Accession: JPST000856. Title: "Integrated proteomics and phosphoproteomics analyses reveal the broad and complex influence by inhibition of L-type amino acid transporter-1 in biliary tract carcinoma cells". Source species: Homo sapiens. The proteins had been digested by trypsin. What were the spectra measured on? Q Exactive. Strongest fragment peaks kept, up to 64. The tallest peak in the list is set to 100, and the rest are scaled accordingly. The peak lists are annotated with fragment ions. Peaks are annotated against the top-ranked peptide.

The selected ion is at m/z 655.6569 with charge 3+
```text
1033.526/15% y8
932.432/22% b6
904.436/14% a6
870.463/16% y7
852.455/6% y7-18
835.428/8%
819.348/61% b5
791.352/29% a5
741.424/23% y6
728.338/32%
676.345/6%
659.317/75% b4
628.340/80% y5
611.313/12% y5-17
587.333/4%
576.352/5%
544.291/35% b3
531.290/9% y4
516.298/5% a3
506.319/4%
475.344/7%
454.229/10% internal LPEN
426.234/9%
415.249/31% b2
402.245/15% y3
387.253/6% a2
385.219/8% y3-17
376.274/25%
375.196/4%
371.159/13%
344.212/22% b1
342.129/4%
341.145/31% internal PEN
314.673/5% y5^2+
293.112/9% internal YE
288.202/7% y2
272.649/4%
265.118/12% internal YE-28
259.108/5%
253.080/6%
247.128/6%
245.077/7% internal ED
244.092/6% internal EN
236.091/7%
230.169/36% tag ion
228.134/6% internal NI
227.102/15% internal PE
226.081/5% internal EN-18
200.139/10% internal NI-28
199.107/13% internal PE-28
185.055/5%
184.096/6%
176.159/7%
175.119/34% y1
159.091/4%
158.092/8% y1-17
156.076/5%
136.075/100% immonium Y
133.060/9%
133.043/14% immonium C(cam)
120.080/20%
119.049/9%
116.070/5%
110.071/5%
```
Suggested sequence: (+229.16)-NAEDC(+57.02)LYELPENIR (99%)
Modified residues: a TMT 6/10/11-plex tag on the N-terminus and carbamidomethylation on C5 | Theoretical neutral mass: 1963.9512 Da | Mass error: -1.2 ppm | Intensity explained: 78% | Backbone bonds with an ion: 13 of 13 | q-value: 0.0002 | Protein: Splicing factor C9orf78 (C9orf78, Q9NZ63) | Protein's organism: Homo sapiens | Observed mass: 1963.949 Da | Order taken from the database: none